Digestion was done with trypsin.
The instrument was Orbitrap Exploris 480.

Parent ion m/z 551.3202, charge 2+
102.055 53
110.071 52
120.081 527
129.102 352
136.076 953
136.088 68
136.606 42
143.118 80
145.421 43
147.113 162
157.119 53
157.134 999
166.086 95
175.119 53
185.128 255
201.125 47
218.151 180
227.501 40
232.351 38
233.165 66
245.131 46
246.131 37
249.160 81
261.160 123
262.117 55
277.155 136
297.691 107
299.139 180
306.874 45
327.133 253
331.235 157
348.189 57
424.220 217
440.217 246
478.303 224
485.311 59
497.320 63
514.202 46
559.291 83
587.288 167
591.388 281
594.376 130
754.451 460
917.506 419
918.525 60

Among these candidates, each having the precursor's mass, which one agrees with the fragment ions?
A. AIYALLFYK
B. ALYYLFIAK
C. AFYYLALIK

B: ALYYLFIAK. Matched b and y ions by option: 5 for A, 9 for B and 1 for C.

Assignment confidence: 99%
Interpreted peaks:
120.081 → Imm-F
129.102 → y1-H2O
136.076 → Imm-Y
147.113 → y1
157.134 → a2
185.128 → b2
201.125 → y2-NH3
218.151 → y2
233.165 → int(LF-CO)
249.160 → int(LY-CO)
261.160 → int(LF)
277.155 → int(LY)
299.139 → int(YY-CO)
327.133 → int(YY)
331.235 → y3
348.189 → b3
440.217 → int(LYY)
478.303 → y4
587.288 → int(YYLF)
591.388 → y5
754.451 → y6
917.506 → y7